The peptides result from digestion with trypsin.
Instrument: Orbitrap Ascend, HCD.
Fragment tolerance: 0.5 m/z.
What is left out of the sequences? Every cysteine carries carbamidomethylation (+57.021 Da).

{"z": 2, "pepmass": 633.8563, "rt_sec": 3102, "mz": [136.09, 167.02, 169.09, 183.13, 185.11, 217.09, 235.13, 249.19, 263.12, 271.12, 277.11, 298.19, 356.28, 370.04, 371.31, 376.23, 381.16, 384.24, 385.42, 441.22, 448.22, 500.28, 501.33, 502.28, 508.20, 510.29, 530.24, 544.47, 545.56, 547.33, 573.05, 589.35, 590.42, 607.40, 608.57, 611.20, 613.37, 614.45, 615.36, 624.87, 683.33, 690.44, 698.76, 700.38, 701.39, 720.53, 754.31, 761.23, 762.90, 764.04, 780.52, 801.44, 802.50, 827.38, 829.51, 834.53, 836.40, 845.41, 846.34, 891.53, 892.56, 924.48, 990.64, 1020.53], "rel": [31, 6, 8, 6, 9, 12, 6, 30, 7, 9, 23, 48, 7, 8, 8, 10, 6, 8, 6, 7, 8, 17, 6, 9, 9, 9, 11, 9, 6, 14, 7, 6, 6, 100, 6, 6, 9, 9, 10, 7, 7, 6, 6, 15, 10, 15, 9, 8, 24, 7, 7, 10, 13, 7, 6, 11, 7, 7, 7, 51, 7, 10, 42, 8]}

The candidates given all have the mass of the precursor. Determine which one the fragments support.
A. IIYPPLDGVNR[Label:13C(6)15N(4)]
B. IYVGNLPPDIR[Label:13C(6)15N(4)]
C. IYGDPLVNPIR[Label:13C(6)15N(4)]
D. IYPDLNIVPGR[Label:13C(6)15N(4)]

IYVGNLPPDIR[Label:13C(6)15N(4)], candidate B. The matched b and y ions number 3 for A, 11 for B, 5 for C and 4 for D.

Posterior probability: 99%
Annotated peaks:
y5 607.40
y8 891.53
y2 298.19
y9 990.64
immonium Y 136.09
a2 249.19
b2 277.11
y6 720.53
b5 547.33
y7 834.53
b5-17 530.24
b3 376.23
y1 185.11
y4 510.29
precursor-18(2+) 624.87
y8+i 892.56
y5-17 590.42
y5+i 608.57
y5-18 589.35